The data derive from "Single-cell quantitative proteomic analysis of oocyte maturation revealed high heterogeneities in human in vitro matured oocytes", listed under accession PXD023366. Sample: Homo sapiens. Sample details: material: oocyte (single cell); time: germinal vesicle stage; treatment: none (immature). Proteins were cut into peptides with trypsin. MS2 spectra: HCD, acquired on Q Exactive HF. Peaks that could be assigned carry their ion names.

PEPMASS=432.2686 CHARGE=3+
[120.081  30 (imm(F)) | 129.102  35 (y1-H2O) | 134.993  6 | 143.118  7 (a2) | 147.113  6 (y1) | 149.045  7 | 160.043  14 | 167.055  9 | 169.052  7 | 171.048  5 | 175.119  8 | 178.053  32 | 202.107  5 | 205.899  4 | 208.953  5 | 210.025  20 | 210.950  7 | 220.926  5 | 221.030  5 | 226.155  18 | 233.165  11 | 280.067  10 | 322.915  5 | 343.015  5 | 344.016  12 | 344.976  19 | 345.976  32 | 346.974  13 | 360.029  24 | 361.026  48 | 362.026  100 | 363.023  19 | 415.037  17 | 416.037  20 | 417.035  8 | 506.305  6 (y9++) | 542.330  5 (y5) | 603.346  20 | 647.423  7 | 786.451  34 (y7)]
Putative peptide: LGIPKPFGPQIK, medium
Observed mass: 1293.784 Da